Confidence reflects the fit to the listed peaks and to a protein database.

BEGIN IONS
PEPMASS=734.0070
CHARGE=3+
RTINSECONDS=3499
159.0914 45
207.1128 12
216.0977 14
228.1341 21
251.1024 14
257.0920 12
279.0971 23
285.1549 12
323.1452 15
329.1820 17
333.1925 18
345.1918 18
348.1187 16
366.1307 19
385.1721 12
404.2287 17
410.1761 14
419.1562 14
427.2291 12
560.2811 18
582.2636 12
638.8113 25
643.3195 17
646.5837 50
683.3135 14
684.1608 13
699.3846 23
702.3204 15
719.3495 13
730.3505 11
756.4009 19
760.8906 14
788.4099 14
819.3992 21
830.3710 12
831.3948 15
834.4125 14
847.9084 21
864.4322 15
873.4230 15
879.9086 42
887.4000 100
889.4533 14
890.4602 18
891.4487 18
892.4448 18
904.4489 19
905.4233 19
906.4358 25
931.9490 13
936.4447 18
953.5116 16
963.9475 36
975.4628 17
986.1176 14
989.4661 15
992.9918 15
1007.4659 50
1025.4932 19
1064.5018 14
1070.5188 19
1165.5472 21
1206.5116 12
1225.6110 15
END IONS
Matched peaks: 1070.52 y9, 760.89 y13++, 834.41 y14++ +M(+15.99), 906.44 y16++ +GS, 963.95 y17++ +D, 1007.47 y18++ +S, 931.95 y17-CH4SO++, 975.46 y18-CH4SO++, 159.09 imm(W)
Suggested sequence: WSDGSM(+15.99)SLHLGNEVFDVYK - 0.90
Formula: C98H142N24O32S
Calculated mass: 2198.9943 Da
Error: +2.2 ppm
Intensity explained: 18%
Bond coverage: 6 of 18
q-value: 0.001
Source protein: RNA polymerase-associated protein LEO1 (LEO1, Q8WVC0)
Location: 443-461
Species: Homo sapiens

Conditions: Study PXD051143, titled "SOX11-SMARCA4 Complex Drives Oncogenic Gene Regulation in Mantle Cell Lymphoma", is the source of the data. Material from Homo sapiens was analysed. The sample: strain: JVM2; material: nuclear protein extract; genotype: BioID2-SOX11 fusion; treatment: doxycycline 0.1 ug/mL and biotin 50 uM; time: 24 h; extract: streptavidin pull-down of biotinylated proteins. The peptides result from digestion with trypsin. Mass spectrometer: Orbitrap Fusion Lumos. Fragmentation method: HCD.